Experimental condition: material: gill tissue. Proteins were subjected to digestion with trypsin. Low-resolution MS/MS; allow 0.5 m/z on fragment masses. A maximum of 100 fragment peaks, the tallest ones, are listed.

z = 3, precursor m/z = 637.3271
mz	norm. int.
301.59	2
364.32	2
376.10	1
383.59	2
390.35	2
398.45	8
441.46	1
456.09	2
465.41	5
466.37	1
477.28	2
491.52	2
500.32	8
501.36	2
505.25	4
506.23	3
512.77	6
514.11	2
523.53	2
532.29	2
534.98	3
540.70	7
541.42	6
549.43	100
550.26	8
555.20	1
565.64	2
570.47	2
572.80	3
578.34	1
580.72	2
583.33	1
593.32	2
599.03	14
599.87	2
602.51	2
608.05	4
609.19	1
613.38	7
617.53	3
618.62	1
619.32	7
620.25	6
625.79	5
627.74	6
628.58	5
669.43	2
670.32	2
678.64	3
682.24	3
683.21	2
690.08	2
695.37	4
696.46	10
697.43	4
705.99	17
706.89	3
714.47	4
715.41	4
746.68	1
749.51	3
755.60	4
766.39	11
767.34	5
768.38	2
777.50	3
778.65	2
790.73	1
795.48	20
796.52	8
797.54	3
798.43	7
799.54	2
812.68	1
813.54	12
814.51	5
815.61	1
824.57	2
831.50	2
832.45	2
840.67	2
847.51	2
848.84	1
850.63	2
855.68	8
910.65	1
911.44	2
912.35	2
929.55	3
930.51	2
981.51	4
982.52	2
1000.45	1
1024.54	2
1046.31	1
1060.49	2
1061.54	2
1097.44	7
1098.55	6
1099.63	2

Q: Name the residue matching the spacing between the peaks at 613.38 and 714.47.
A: That is a gap of 101.09, so it matches threonine (T) (residue mass 101.05).

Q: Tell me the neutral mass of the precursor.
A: M = (m/z − 1.00728) × 3 = 1908.959 Da.

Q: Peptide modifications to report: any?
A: The answer is no.

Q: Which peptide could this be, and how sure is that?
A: VTEAVITVPAYFNDSQR - secure, 99%

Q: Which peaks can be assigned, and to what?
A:
y3: 390.35
y4: 505.25
y5: 619.32
y6: 766.39
y7: 929.55
y9: 1097.44
y9++: 549.43
y10++: 599.03
y12++: 705.99
y13++: 755.60
y15++: 855.68
b5: 500.32
b6: 613.38
b7: 714.47
b8: 813.54
b10: 981.51
y7-H2O: 911.44
b7-H2O: 696.46
b8-H2O or b15-H2O++: 795.48
b5 M+1: 501.36
b7-H2O M+1: 697.43
y6 M+1: 767.34
b8 M+1: 814.51
y7 M+1: 930.51
b10 M+1: 982.52
y9 M+1: 1098.55

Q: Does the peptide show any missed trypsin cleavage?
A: The peptide contains none.

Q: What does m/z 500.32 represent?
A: m/z 500.32 corresponds to b5, i.e. the first 5 residues (VTEAV), charge 1+.

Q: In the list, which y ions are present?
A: y3, y4, y5, y6, y7, y9, y10, y12, y13 and y15.

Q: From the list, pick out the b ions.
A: b5, b6, b7, b8 and b10.